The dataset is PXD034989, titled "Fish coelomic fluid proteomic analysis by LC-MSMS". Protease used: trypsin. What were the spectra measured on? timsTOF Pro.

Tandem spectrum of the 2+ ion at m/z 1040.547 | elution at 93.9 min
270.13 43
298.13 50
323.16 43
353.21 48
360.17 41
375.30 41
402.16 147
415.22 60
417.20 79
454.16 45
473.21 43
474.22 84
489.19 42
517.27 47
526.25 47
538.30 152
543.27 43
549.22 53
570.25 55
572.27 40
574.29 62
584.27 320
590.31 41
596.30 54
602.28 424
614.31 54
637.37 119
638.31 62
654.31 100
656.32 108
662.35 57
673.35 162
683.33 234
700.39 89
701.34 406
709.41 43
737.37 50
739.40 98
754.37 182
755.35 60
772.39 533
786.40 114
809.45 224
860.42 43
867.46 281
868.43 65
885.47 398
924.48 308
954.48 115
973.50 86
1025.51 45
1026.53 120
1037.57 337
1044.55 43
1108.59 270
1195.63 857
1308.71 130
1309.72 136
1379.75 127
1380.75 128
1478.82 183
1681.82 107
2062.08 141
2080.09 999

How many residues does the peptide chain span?
20 residues in total.

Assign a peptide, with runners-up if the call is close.
TGQDSLVALSAIDTAVYSLR
Match probability: 99%

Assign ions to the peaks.
2080.09 = precursor, 1195.63 = y11, 772.39 = b8, 602.28 = b6, 701.34 = b7, 885.47 = b9, 1037.57 = y9, 584.27 = b6-18, 924.48 = y8, 867.46 = b9-18, 1108.59 = y10, 683.33 = b7-18, 809.45 = y7, 1478.82 = y14, 754.37 = b8-18, 673.35 = a7, 538.30 = y4, 402.16 = b4, 1309.72 = y12 iso1, 1308.71 = y12, 1380.75 = y13 iso1, 1379.75 = y13, 637.37 = y5, 954.48 = b10-18, 574.29 = a6, 415.22 = int(DSLV), 755.35 = b8-17, 489.19 = b5

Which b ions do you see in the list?
b4, b5, b6, b7, b8 and b9.

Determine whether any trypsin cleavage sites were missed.
Count: 0.

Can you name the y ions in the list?
y4, y5, y7, y8, y9, y10, y11, y12, y13 and y14.